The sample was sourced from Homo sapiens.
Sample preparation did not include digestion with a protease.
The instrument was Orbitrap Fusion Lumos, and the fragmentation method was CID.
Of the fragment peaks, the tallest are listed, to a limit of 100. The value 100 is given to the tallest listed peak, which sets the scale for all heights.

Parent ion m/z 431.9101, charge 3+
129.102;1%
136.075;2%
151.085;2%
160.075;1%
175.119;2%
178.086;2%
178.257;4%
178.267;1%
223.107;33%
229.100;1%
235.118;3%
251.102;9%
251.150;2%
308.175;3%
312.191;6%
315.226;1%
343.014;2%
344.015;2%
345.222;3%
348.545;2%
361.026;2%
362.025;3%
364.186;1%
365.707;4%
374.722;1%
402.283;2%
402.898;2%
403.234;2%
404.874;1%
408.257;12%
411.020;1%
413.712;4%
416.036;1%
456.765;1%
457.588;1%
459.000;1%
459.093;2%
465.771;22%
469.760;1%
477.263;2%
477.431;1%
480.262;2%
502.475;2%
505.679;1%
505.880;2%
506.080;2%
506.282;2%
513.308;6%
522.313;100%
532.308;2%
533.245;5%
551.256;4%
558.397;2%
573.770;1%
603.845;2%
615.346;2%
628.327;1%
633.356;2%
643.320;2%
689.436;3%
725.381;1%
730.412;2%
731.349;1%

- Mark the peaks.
  immonium Y 136.075
y1+ 175.119
a2+ 223.107
b2+ 251.102
y5++ 315.226
y9+++ 348.545
b3+ 364.186
y3+ 402.283
y10+++ 402.898
y10+++ isotope 403.234
y7++ 408.257
y8-H2O++ 456.765
y8++ 465.771
y9-H2O++ 513.308
y9++ 522.313
y10++ 603.845

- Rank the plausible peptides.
  SYIDGEKVVKR, very high